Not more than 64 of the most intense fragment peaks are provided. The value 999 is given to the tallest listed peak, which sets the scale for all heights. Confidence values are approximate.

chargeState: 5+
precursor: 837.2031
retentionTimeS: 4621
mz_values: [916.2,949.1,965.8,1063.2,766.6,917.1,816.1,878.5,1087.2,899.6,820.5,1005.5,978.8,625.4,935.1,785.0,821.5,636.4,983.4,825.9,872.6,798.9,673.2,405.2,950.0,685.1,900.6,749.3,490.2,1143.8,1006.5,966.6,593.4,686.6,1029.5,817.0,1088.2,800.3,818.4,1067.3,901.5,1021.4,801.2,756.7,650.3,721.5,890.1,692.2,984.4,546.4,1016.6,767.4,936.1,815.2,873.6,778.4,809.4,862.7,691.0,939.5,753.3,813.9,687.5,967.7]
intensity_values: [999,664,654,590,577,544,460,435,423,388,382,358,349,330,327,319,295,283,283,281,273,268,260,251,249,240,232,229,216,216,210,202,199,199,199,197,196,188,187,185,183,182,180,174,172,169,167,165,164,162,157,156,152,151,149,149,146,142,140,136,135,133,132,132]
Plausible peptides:
* TREGNDFYHEMTDSNVIDKVSLVYGQMNEPPGNRLR (prob. 0.50)
* TREGNDFYHEMTDSNVLDKVSLVYGQMNEPPGNRLR (prob. 0.50)
I/L variants: identical fragment masses.
Fragment ions, taking the likeliest candidate: y16++ = 916.2 | b16++ = 949.1 | b18++ = 1063.2 | y13++ = 766.6 | y14++ = 816.1 | y19++ = 1087.2 | b15++ = 899.6 | b7+ = 820.5 | b17++ = 1005.5 | y26+++ = 978.8 | b10++ = 625.4 | y25+++ = 935.1 | b20+++ = 785.0 | b8+ = 983.4 | y15++ = 872.6 | b13++ = 798.9 | b6+ = 673.2 | y20++ = 1143.8 | y18++ = 1029.5 | b8+ 13C = 984.4 | y7+ = 809.4 | b11++ = 691.0

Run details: The peptides come from proteins digested with trypsin. For these measurements the instrument was LTQ Orbitrap Elite and fragmentation was done by CID. MS2 resolution: low (0.5 m/z tolerance).